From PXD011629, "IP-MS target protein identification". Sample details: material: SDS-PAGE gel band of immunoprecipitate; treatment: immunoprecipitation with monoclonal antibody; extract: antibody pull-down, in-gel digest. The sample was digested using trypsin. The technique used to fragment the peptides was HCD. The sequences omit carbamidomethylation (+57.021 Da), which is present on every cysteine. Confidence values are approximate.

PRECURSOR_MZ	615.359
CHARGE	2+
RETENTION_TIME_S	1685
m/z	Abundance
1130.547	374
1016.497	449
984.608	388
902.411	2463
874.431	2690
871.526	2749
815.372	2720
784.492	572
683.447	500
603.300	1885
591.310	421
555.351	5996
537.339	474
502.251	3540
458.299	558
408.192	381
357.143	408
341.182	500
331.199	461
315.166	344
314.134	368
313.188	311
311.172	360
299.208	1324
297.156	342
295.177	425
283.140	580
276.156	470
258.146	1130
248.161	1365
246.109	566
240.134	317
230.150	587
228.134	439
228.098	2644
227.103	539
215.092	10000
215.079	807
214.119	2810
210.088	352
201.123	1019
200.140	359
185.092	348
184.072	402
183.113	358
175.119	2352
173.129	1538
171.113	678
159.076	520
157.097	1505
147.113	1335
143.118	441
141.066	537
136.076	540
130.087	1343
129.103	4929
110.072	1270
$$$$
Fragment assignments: y1 +K (147.113); y2 +T (248.161); y4 +PL (458.299); y5 +P (555.351); y6 +K (683.447); y7 +T (784.492); y8 +S (871.526); y9 +I (984.608); b2 +GT (159.076); b3 +S (246.109); y1-H2O (129.103); y1-NH3 (130.087); y2-H2O (230.150); y5-H2O (537.339); b2-H2O (141.066); b3-H2O (228.098); b4-H2O (341.182)
Sequences that fit:
#1 GTSISTKPPLTK: near certain
Elemental formula: C54H96N14O18
Cleavages seen: 9 of 11
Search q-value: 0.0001
Observed mass: 1228.703 Da